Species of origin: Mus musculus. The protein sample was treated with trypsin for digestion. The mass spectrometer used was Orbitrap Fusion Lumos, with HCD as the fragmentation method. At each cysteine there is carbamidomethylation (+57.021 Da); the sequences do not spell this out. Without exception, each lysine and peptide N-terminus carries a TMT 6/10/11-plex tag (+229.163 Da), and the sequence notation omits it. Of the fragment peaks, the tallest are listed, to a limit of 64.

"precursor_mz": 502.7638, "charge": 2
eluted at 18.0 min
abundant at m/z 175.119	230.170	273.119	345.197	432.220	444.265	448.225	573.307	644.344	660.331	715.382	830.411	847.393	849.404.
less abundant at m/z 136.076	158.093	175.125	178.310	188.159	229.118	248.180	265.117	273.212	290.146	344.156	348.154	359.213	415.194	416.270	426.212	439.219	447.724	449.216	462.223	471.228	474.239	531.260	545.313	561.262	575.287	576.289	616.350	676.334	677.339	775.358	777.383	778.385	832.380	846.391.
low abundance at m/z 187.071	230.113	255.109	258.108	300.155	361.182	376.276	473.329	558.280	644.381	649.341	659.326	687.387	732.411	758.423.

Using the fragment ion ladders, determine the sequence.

The precursor is at m/z 502.7638, its charge is 2+, and its neutral mass is 1003.513 Da.

y ladder from the C-terminus, baseline water + proton = 19.018:
y1 175.119: +156.101 = R
y2 290.146: +115.027 = D
y3 361.182: +71.036 = A
y4 432.220: +71.038 = A
y5 561.262: +129.042 = E
y6 660.331: +99.069 = V
Final y -> MH+: 344.19 = D with the terminal +229.16

b ladder, starting at 1.007 for a proton, read from the N-terminus:
b1 345.197: +344.190 = D with the terminal +229.16
b2 444.265: +99.068 = V
b3 573.307: +129.042 = E
b4 644.344: +71.037 = A
b5 715.382: +71.038 = A
b6 830.411: +115.029 = D
Interval from the last b ion to the full peptide (MH+ less H2O): 156.10 = R

With a calculated mass of 1003.514 Da, DVEAADR is the matched peptide.

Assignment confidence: 0.99
Peak annotations: 158.093 = y1-NH3, 175.119 = y1, 187.071 = internal-AD, 229.118 = internal-VE, 230.170 = intact tag, 258.108 = internal-AAD, 273.119 = y2-NH3, 290.146 = y2, 300.155 = internal-VEA, 344.156 = y3-NH3, 345.197 = b1, 361.182 = y3, 415.194 = y4-NH3, 416.270 = a2, 432.220 = y4, 444.265 = b2, 545.313 = a3, 561.262 = y5, 573.307 = b3, 616.350 = a4, 644.344 = b4, 660.331 = y6, 687.387 = a5, 715.382 = b5, 830.411 = b6